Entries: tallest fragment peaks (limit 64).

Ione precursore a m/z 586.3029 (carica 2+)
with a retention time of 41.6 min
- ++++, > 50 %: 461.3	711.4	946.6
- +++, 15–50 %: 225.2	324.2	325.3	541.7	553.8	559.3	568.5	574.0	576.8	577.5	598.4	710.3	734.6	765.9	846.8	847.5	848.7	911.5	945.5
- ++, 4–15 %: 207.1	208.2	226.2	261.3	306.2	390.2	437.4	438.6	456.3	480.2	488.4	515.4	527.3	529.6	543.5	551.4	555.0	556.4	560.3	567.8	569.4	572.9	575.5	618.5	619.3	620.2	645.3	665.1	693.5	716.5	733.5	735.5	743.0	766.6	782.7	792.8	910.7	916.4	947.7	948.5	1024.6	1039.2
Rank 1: LAAAQ[+0.9840]AAIAEQN
Certainty: 95%
Alternative assignments: none
Chemical formula: C49H82N14O19; Mass error: +2.7 ppm; Backbone bonds with an ion: 7 of 11; Organism: Butyrivibrio fibrisolvens; Order not fixed by the main ion series: L1-A3, A4-Q5, Q11-N12
Ion assignments: [(711.4, "b8"), (461.3, "y4"), (574.0, "y5"), (576.8, "prec-H2O++"), (911.5, "b10"), (598.4, "b7"), (782.7, "b9"), (261.3, "y2"), (716.5, "y7"), (390.2, "y3"), (527.3, "b6"), (456.3, "b5"), (645.3, "y6"), (693.5, "b8-H2O"), (556.4, "y5-H2O"), (916.4, "y9")]

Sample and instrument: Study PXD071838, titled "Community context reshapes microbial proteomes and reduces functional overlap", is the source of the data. Seven gut bacterial species were grown in YCFA medium with wheat straw fiber or fructose as single cultures, pairwise cultures and four-member consortia to test how community partners reshape each species' proteome. Cell pellets and culture supernatants were profiled by GeLC-MS/MS or fractionated shotgun proteomics. Proteolytic enzyme: trypsin. MS/MS fragmentation: CID. Fragment m/z values are accurate only to about 0.5.